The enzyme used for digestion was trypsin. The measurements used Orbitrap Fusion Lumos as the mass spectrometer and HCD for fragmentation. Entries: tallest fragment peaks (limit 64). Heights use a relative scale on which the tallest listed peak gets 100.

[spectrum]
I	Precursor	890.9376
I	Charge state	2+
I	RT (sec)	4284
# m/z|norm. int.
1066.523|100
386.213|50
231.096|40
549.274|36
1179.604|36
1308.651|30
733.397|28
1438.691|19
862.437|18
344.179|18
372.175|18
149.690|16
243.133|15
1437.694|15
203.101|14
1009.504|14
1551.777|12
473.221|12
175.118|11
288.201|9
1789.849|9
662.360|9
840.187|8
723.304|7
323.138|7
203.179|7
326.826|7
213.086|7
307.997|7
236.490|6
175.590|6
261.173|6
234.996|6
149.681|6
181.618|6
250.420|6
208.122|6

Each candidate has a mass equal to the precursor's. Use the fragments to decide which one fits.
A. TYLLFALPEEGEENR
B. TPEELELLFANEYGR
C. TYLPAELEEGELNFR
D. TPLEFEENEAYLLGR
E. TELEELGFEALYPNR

TELEELGFEALYPNR, labeled E.

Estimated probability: 99%
Identified fragments:
mz,ion
1066.52,y9
386.21,y3
231.10,b2
549.27,y4
1179.60,y10
1308.65,y11
733.40,y6
1438.69,y12 isotope
862.44,y7
344.18,b3
372.18,internal ELE
243.13,internal EL
1437.69,y12
203.10,a2
1009.50,y8
473.22,b4
175.12,y1
662.36,y5
213.09,b2-H2O